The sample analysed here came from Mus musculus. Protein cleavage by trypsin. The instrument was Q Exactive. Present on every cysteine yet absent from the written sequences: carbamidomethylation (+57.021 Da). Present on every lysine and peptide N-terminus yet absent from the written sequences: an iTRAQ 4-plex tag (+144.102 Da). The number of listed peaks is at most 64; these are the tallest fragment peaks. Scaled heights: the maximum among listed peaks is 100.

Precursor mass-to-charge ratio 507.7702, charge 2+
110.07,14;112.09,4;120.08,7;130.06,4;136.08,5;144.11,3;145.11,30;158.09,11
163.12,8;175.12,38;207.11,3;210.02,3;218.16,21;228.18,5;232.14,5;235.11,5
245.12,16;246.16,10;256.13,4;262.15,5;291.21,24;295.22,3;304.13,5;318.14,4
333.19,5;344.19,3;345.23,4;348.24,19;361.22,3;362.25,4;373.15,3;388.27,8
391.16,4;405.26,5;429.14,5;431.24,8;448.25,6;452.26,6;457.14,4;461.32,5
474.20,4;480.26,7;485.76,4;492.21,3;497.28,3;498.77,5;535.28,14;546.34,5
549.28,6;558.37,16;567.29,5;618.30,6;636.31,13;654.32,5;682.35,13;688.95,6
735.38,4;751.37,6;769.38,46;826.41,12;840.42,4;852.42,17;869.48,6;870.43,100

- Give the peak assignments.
  y(1) +R = 175.12; y(2) +S = 262.15; y(3) +V = 361.22; y(4) +S = 448.25; y(5) +S = 535.28; y(6) +F = 682.35; y(7) +S = 769.38; b(1) +T = 246.16; b(2) +S = 333.19; b(3) +F = 480.26; b(4) +S = 567.29; b(5) +S = 654.32; b(7) +VS = 840.42; y(1)-NH3 = 158.09; y(2)-NH3 = 245.12; y(3)-NH3 = 344.19; y(7)-H2O = 751.37; b(4)-H2O = 549.28; b(5)-H2O = 636.31; b(6)-H2O = 735.38; a(1) = 218.16; a(3) = 452.26; precursor-H2O²⁺ = 498.77; int SF-CO = 207.11; int SF = 235.11; immonium R-NH3 = 112.09; immonium F = 120.08; intact tag = 145.11

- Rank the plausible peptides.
  TSFSSVSR, 99%